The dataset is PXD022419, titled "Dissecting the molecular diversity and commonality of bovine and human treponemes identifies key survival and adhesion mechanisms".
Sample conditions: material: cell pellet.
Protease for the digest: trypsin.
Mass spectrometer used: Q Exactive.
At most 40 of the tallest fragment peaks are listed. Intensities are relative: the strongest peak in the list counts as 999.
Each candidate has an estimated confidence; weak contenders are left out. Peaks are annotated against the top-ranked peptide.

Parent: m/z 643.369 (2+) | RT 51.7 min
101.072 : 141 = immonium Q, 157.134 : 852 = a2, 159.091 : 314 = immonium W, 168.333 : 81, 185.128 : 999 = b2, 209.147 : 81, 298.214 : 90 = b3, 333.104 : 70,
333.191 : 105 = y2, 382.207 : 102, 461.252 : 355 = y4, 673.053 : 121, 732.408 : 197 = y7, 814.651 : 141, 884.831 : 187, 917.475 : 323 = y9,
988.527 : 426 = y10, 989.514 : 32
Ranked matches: {"LAIAGQGTIGAWK": 0.99}
Modifications: none
Theoretical neutral mass: 1284.7190 Da
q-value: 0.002
Neutral mass: 1284.723 Da
Stretches of unproven order: L1-A2, G5-Q6, G7-I9, G10-A11, W12-K13